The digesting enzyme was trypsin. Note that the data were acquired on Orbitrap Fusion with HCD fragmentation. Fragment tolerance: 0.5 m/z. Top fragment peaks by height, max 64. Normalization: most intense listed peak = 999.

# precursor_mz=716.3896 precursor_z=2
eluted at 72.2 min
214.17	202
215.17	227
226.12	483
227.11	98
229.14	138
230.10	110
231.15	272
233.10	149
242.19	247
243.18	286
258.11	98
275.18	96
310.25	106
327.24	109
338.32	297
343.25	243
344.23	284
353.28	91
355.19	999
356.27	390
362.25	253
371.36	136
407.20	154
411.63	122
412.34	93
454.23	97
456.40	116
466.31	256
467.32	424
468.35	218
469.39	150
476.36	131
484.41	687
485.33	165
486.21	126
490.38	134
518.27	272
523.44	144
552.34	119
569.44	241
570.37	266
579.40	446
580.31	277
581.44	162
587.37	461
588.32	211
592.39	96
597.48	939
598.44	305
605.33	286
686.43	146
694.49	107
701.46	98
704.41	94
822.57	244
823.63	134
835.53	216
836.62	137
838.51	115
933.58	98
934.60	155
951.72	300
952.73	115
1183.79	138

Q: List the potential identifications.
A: QLLEIPQEYSVL
How sure: very strong, 99%

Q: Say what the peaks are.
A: [(231.15, "y2 +VL"), (835.53, "y7"), (242.19, "b2 +QL"), (355.19, "b3 +L"), (484.41, "b4 +E"), (597.48, "b5 +I"), (694.49, "b6 +P"), (822.57, "b7 +Q"), (951.72, "b8 +E"), (592.39, "y5-18"), (338.32, "b3-17"), (466.31, "b4-18"), (467.32, "b4-17"), (579.40, "b5-18"), (933.58, "b8-18"), (934.60, "b8-17"), (1183.79, "b10-18"), (214.17, "a2"), (327.24, "a3"), (456.40, "a4"), (569.44, "a5"), (485.33, "b4 isotope"), (598.44, "b5 isotope"), (823.63, "b7 isotope"), (836.62, "y7 isotope"), (952.73, "b8 isotope")]

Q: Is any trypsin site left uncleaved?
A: The peptide contains none.

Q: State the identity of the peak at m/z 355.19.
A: mz=355.19; ion=b3; description=the first 3 residues (QLL), charge 1+

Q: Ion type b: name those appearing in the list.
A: b2, b3, b4, b5, b6, b7 and b8.

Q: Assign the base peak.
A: You are looking at b3 at m/z 355.19, which corresponds to the first 3 residues (QLL), charge 1+.